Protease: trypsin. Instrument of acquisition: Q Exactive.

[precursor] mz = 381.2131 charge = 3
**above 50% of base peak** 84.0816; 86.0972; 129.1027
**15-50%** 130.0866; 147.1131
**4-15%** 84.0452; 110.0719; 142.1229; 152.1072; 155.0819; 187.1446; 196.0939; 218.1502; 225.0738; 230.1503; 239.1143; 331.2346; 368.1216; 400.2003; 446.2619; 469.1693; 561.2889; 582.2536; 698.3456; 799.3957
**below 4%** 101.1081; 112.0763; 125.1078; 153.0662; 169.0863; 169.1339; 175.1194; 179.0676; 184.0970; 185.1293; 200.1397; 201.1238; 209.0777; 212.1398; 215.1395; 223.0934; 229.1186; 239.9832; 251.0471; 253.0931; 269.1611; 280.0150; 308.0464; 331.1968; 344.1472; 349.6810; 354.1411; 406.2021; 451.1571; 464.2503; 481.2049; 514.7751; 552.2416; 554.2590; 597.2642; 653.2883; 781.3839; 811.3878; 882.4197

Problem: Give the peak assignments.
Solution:
  147.11 y1
  218.15 y2
  331.23 y3
  446.26 y4
  561.29 y5
  698.35 y6
  349.68 y6++
  799.40 y7
  400.20 y7++
  464.25 y8++
  514.78 y9++
  215.14 b2
  406.20 b7++
  129.10 y1-H2O
  130.09 y1-NH3
  200.14 y2-H2O
  201.12 y2-NH3
  781.38 y7-H2O
  187.14 a2
  185.13 internal LA
  212.14 internal TK-H2O
  229.12 internal DL
  230.15 internal TK
  239.11 internal TH
  253.09 internal HD
  331.20 internal TKT
  344.15 internal DDL
  354.14 internal THD
  368.12 internal HDD
  469.17 internal THDD
  481.20 internal HDDL
  84.08 imm K-NH3
  86.10 imm L/I
  101.11 imm K
  110.07 imm H

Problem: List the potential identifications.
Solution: LTKTHDDLAK, 0.99

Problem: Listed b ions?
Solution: b2 and b7.

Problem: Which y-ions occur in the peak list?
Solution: y1, y2, y3, y4, y5, y6, y7, y8 and y9.